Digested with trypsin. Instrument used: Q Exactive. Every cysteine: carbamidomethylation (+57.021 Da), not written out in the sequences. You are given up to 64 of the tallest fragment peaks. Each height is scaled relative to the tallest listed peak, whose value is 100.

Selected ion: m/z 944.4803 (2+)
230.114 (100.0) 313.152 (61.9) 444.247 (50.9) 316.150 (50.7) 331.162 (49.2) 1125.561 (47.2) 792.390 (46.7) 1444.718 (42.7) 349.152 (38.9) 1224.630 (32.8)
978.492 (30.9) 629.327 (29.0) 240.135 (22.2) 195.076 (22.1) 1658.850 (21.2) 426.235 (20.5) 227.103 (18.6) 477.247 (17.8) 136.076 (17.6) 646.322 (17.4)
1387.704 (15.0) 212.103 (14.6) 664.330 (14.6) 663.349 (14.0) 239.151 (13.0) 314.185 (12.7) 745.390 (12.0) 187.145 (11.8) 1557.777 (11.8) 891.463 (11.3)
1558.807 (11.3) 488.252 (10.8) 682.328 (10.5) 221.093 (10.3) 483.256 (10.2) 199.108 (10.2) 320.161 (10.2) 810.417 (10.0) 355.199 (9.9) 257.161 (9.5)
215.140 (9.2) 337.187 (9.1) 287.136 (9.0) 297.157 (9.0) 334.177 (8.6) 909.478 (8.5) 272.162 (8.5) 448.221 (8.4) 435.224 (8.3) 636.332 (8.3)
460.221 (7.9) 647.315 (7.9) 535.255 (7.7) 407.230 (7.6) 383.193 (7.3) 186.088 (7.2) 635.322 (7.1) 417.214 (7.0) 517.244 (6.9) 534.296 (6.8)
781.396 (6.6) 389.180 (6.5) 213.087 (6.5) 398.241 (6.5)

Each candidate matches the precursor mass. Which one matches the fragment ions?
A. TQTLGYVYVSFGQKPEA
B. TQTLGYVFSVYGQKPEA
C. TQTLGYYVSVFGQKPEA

Best fit: B
Matched b and y ion counts: 12 for A, 14 for B and 11 for C.

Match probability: 99%
Fragment assignments: imm. Y 136.076 | internal GQ 186.088 | internal TL-CO 187.145 | internal PE-CO 199.108 | b2-H2O 212.103 | b2-NH3 213.087 | internal TL 215.140 | internal GY 221.093 | internal PE 227.103 | b2 230.114 | internal QK 257.161 | internal TLG 272.162 | b3-H2O 313.152 | internal GQK 314.185 | y3 316.150 | internal GYV 320.161 | b3 331.162 | internal LGY 334.177 | internal KPE-H2O 337.187 | internal YGQ 349.152 | internal KPE 355.199 | b4-H2O 426.235 | internal TLGY 435.224 | b4 444.247 | internal VYGQ 448.221 | internal YGQK 477.247 | b5-H2O 483.256 | y6 629.327 | b6-H2O 646.322 | b6 664.330 | b7-H2O 745.390 | y7 792.390 | y8 891.463 | y9 978.492 | y10 1125.561 | y11 1224.630 | y12 1387.704 | b13 1444.718 | y15 1658.850